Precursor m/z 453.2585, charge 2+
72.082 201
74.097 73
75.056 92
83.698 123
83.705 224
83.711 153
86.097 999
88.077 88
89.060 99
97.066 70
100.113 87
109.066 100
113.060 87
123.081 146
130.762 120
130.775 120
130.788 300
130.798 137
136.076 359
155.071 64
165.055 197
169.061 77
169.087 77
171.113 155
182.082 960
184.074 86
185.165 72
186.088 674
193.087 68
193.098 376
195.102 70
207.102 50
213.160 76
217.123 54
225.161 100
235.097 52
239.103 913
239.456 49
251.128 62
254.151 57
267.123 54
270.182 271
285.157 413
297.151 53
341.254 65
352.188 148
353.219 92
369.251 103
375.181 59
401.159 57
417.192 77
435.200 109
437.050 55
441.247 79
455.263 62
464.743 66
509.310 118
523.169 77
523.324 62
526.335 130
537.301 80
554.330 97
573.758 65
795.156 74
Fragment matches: y1+ (182.082); y2+ (239.103); y3+ (352.188); b2+ (186.088); b3+ (285.157); b5+ (455.263); b6+ (554.330); b2-NH3+ (169.061); b6-NH3+ (537.301); a6+ (526.335); int(LG) (171.113); int(VL-CO) (185.165); int(VL) (213.160); int(VLG) (270.182); int(VLGV) (369.251); imm(V) (72.082); imm(L/I) (86.097); imm(Y) (136.076)
Proposed peptide: GQVLGVIGY
Match probability: 0.99
Modifications: none
Formula: C42H68N10O12
Precursor mass error: +0.7 ppm
Precursor neutral mass: 904.502 Da
Stretches of unproven order: G1-Q2, L4-G5

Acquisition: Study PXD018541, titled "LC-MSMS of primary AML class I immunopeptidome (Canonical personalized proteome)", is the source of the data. Origin (species): Homo sapiens. Sample details: material: leukemic blasts; clinical group: acute myeloid leukemia; extract: MHC class I peptides. Peptides analyzed as is, no protease digest. Measurements were performed with Q Exactive HF as the instrument.